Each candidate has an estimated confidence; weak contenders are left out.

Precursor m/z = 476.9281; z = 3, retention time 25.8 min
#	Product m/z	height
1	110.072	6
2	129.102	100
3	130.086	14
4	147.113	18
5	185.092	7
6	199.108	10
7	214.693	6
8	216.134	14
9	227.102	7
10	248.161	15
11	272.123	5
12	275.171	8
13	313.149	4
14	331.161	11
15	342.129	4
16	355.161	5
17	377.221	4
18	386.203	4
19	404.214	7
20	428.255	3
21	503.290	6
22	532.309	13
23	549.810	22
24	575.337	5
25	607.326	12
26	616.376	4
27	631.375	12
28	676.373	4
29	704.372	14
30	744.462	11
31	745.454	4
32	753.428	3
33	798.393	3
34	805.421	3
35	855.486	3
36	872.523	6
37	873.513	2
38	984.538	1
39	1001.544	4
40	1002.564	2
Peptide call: SKDPEQLVKEGAK
Confidence: near certain, 99%
Modified residues: none
Monoisotopic mass: 1427.7620 Da
Matched intensity: 75%
Bond coverage: 9 of 12
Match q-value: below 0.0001
Order not shown by the fragments: S1-K2, P4-E5, G11-A12
Labelled peaks: y1-H2O 129.102, y10^2 549.810, y1 147.113, y1-NH3 130.086, b2 216.134, y5 532.309, y6 631.375, y11^2 607.326, y7 744.462, b3 331.161, b2-NH3 199.108, y3 275.171, y4 404.214, int PE 227.102, y8 872.523, int PEQ 355.161, y4-H2O 386.203, int DPE 342.129, b3-H2O 313.149, y8-NH3 855.486, b7 798.393, y9-NH3 984.538

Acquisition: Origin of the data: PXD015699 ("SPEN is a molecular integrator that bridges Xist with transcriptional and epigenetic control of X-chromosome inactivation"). Taxonomy: Mus musculus. The study asks how the Xist-binding protein SPEN mediates gene silencing during X-chromosome loss of activity in mouse embryos and embryonic stem cells. Proteomics after GFP-trap pull-down from nuclear extracts was used to identify protein partners of SPEN's SPOC domain. The sample: material: nuclear extract; extract: GFP-trap immunoprecipitate. Proteolytic enzyme: trypsin. Acquisition details: instrument Q Exactive HF-X, fragmentation HCD.